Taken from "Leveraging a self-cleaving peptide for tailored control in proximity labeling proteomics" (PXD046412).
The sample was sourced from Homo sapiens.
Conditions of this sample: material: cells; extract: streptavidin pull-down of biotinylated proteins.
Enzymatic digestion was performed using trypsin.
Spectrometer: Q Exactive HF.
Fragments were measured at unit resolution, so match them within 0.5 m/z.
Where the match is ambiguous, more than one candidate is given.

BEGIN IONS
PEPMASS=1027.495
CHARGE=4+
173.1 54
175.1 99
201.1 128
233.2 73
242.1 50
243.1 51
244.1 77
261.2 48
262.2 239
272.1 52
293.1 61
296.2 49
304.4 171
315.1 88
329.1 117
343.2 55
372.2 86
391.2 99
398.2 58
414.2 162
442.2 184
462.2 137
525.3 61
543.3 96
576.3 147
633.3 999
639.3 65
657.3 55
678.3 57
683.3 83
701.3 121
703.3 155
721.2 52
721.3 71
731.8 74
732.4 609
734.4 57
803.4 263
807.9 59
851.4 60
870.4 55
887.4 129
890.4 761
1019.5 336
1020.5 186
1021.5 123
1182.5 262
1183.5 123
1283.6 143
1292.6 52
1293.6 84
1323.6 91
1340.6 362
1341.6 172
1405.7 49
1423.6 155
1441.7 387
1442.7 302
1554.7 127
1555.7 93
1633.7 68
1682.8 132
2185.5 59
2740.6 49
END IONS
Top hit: none found
Measured neutral mass: 4105.951 Da